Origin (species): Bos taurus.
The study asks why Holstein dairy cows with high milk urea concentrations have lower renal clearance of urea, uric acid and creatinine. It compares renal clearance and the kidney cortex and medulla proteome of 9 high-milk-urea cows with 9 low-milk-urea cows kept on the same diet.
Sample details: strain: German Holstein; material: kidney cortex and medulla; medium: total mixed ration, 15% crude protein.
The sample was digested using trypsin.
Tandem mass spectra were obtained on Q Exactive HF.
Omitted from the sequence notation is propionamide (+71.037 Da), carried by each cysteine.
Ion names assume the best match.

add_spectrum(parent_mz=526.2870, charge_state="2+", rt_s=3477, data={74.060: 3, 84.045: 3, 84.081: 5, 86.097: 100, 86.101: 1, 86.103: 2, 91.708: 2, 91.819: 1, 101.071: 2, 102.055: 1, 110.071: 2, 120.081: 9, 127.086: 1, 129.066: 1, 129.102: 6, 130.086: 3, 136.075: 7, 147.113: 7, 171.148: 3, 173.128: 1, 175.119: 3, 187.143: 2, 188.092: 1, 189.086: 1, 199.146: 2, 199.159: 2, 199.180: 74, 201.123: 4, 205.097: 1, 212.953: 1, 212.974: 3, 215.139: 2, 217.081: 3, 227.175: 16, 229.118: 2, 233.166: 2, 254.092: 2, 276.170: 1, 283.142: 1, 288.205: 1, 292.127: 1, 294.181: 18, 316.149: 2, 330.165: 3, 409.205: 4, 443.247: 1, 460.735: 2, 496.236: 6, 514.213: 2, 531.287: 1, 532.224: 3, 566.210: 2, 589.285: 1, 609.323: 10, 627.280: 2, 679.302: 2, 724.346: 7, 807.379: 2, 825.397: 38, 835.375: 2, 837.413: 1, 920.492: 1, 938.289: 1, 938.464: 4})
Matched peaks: 147.113 is y1 | 294.181 is y2 | 409.205 is y3 | 496.236 is y4 | 609.323 is y5 | 724.346 is y6 | 825.397 is y7 | 938.464 is y8 | 227.175 is b2 | 443.247 is b4 | 129.102 is y1-H2O | 130.086 is y1-NH3 | 276.170 is y2-H2O | 807.379 is y7-H2O | 460.735 is y8-H2O^2 | 199.180 is a2 | 173.128 is internal IS-CO | 187.143 is internal IT-CO | 189.086 is internal TD-CO | 201.123 is internal IS | 215.139 is internal IT | 217.081 is internal TD | 229.118 is internal DI | 316.149 is internal DIS | 330.165 is internal ITD | 74.060 is imm(T) | 84.081 is imm(K-NH3) | 86.097 is imm(L/I) | 120.081 is imm(F)
Likeliest peptide: LITDISDFK (prob. 99%)
Elemental formula: C48H78N10O16
Theoretical neutral mass: 1050.5597 Da
Precursor mass error: -0.3 ppm
Matched intensity: 84%
Bonds covered: 8 of 8
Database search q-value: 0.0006
Order taken from the database: none